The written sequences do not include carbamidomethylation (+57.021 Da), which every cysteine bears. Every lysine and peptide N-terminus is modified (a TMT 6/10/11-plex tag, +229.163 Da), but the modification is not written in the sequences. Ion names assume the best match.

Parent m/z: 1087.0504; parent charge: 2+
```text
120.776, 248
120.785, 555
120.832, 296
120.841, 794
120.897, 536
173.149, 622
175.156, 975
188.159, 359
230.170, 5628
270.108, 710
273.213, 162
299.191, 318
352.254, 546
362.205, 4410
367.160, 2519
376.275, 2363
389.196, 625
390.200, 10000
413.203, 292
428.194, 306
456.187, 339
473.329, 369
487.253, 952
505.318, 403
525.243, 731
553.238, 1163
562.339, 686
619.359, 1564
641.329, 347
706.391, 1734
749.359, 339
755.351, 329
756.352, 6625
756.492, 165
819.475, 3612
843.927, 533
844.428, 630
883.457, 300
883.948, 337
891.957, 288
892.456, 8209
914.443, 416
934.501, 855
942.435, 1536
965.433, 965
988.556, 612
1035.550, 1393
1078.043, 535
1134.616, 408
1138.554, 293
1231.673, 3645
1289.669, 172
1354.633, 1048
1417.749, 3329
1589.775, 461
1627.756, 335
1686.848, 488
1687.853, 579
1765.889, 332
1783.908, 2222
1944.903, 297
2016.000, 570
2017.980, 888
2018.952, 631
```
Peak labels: 390.20 (b1), 892.46 (y15++), 756.35 (b5), 230.17 (cleaved tag), 362.21 (a1), 1231.67 (y10), 819.48 (y6), 1417.75 (y11), 367.16 (internal PPGD), 376.28 (y1), 1783.91 (y15), 706.39 (y5), 619.36 (y4), 942.44 (b6), 1035.55 (y8), 553.24 (internal PPGDW), 1354.63 (b10), 487.25 (b2), 934.50 (y7), 270.11 (internal PGD), 562.34 (y3), 844.43 (y14++ iso1), 1687.85 (y14 iso1), 1078.04 (prec-H2O++), 843.93 (y14++), 1686.85 (y14), 914.44 (a6), 1134.62 (y9), 505.32 (y2), 641.33 (b4), 456.19 (internal PGDW), 883.95 (y15-NH3++), 1765.89 (y15-H2O), 883.46 (y15-H2O++), 1138.55 (b8), 413.20 (internal PVTD)
Peptide call: CPPGDWPVTDLSGGEK
Estimated probability: 0.99
Modified residues: only the fixed ones
Theoretical neutral mass: 2172.0927 Da
Precursor mass error: -3.0 ppm
Matched intensity: 84%
Bonds covered: 14 of 15
Source protein: Energy-dependent translational throttle protein EttA (chvD, A0A222EZG8)
Organism: Qipengyuania flava
Neutral mass: 2172.086 Da
Residues whose order the peaks leave open: P3-G4

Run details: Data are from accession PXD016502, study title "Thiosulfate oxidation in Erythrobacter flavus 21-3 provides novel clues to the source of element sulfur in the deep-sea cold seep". The sample is from Qipengyuania flava. The peptides come from proteins digested with trypsin. The fragmentation method was HCD, and the measurements were made on Q Exactive Plus.